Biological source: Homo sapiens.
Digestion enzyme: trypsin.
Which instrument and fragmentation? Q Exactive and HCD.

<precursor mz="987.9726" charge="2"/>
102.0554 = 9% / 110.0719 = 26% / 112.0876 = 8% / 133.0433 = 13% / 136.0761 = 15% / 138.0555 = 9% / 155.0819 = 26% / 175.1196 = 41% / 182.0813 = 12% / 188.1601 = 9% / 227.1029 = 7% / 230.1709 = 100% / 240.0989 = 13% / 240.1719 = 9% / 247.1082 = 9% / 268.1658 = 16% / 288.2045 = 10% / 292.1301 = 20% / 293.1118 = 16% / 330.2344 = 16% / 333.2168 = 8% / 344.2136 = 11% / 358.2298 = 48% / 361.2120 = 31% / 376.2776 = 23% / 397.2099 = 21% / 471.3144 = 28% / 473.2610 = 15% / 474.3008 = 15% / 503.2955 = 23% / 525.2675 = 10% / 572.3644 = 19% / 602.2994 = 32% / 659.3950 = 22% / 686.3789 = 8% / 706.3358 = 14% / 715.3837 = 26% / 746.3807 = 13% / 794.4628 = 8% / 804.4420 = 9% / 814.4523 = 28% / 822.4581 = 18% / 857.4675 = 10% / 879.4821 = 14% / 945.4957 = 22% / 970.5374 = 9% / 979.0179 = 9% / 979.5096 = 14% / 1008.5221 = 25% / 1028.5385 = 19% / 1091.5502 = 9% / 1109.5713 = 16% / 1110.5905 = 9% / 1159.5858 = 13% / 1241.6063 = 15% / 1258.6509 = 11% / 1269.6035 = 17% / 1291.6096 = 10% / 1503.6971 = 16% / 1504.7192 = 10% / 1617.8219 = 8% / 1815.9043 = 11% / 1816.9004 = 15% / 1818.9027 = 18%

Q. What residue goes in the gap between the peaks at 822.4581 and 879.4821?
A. They sit 57.0240 apart, and that matches glycine (G) (residue mass 57.0215).

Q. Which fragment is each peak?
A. 182.0813 -> y1; 358.2298 -> b1; 471.3144 -> b2; 572.3644 -> b3; 659.3950 -> b4; 822.4581 -> b5; 879.4821 -> b6; 1008.5221 -> b7; 1109.5713 -> b8; 1269.6035 -> b9; 292.1301 -> y2-H2O; 293.1118 -> y2-NH3; 804.4420 -> b5-H2O; 330.2344 -> a1; 794.4628 -> a5; 1241.6063 -> a9; 268.1658 -> internal-PGL; 397.2099 -> internal-PGLE; 525.2675 -> internal-PGLEQ; 102.0554 -> imm. E; 133.0433 -> imm. C(cam); 136.0761 -> imm. Y; 230.1709 -> whole tag

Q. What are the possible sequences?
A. [+229.1629]-QITSYGETC[+57.0215]PGLEQY
Certainty: 0.99

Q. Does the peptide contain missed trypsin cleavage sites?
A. Zero.